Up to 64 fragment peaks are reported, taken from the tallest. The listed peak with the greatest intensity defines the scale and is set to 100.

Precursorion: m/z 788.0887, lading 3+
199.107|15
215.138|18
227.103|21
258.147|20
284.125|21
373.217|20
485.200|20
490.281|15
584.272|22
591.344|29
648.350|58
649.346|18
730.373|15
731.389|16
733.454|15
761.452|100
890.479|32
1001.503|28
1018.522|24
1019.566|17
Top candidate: KYVTVGIPEGSNVQEIGTTLEK
Posterior probability: 90%
Formula: C104H172N26O36 | Precursor error: +0.6 ppm | Matched intensity: 68% | Cleavages seen: 6 of 21 | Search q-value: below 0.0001 | Protein: Endolytic murein transglycosylase (mltG, Q8CYJ8) | Position in protein: 224-245 | Protein's organism: Streptococcus pneumoniae | Neutral mass: 2361.244 Da | Order not shown by the fragments: K1-V5, G6-I7, P8-V13, E15-I16, G17-T18, T19-K22
Interpreted peaks: y4 = 490.281 | y6 = 648.350 | y8 = 890.479 | y9 = 1018.522 | b5 = 591.344 | b7 = 761.452 | y2-H2O = 258.147 | y9-NH3 = 1001.503 | b3-H2O = 373.217 | a7 = 733.454 | int(TL) = 215.138

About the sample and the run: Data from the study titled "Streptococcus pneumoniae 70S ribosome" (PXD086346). Sample origin: Streptococcus pneumoniae TIGR4. The study checks for ribosomal protein bL27 and its N-terminal processing in purified 70S ribosomes of Streptococcus pneumoniae. Ribosomes from wild-type TIGR4 are compared with those from a TIGR4 mutant lacking the Prp protease, one run each. Sample details: strain: TIGR4; material: purified 70S ribosome; extract: in-gel trypsin digest, three gel slices. Peptides were generated by digestion with trypsin. The instrument in this experiment was Q Exactive HF.